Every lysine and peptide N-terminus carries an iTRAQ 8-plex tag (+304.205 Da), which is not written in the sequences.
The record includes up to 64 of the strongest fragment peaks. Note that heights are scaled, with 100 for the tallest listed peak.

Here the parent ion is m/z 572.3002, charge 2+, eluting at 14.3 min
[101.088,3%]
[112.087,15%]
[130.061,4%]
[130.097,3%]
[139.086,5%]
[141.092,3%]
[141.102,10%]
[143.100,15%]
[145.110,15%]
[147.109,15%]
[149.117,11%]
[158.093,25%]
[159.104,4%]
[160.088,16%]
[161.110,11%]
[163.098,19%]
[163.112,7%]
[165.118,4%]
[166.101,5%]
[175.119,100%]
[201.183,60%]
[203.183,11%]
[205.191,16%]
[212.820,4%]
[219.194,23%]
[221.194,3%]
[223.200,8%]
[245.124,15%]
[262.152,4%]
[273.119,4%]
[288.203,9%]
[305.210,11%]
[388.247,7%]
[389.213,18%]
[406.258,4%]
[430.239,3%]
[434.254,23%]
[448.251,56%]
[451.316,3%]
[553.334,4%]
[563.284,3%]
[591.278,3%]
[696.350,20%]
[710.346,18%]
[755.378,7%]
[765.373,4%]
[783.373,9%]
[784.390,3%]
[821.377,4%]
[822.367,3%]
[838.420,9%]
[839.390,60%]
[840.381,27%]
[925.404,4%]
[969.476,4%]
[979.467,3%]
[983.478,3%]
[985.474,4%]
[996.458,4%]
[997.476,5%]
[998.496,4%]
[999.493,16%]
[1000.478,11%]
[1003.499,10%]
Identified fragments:
y1	175.119
y2	262.152
y4	448.251
y5	563.284
y6	710.346
b1	434.254
b3	696.350
b4	783.373
b6	969.476
y1-NH3	158.093
y2-NH3	245.124
y4-H2O	430.239
b4-H2O	765.373
a1	406.258
a2	553.334
immonium R-NH3	112.087
intact tag	305.210
Likeliest peptide: EFDSVSR
Match confidence: very high, 99%
Alternatives: none
Modified residues: only the fixed ones; Elemental formula: C42[13C]7H78N13[15N]O17; Monoisotopic mass: 1142.5875 Da; Precursor error: -1.4 ppm; Matched intensity: 39%; Bond coverage: 6 of 6; Neutral mass: 1142.586 Da; Residues the ladder does not order: none

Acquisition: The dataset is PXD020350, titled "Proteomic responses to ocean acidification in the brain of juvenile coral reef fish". Source organism: Acanthochromis polyacanthus. Conditions of this sample: material: whole brain; time: juvenile, 5 weeks old; extract: protein, tryptic peptides, SCX fractionated; mixed channels: control and elevated CO2 (short-term, long-term, inter-generational) for sensitive and tolerant parental phenotypes. The proteins had been digested by trypsin. The measurements were made on Q Exactive HF.